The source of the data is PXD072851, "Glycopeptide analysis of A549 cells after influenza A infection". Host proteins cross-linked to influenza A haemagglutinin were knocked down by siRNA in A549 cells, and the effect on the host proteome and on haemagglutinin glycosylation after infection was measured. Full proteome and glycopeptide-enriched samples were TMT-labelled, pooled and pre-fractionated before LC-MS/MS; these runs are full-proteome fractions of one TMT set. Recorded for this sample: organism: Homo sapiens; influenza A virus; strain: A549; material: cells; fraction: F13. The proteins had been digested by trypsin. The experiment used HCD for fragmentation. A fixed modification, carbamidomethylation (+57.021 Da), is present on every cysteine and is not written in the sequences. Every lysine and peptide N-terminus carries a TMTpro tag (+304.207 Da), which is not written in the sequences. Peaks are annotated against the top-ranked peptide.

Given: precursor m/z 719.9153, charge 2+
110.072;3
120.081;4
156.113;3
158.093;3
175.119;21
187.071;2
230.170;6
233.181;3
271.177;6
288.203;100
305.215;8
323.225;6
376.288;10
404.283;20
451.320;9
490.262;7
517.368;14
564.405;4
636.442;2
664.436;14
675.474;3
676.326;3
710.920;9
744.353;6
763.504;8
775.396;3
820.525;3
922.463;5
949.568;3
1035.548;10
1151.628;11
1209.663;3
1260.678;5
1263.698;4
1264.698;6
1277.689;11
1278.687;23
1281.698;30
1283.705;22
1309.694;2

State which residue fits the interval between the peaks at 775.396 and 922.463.
A gap of 147.067 fits phenylalanine (F), residue mass 147.068.

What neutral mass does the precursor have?
Taking the proton mass 1.00728 off the m/z and then multiplying by 2 gives 1437.816 Da.

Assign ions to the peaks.
175.119 (y1) | 288.203 (y2) | 490.262 (y4) | 676.326 (y6) | 775.396 (y7) | 922.463 (y8) | 1035.548 (y9) | 404.283 (b1) | 517.368 (b2) | 664.436 (b3) | 763.504 (b4) | 820.525 (b5) | 949.568 (b6) | 1151.628 (b8) | 158.093 (y1-17) | 271.177 (y2-17) | 376.288 (a1) | 636.442 (a3) | 187.071 (internal GE) | 120.081 (F immonium) | 305.215 (intact tag)

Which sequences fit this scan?
VLFVGESDIR [near certain]

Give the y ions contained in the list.
y1, y2, y4, y6, y7, y8 and y9.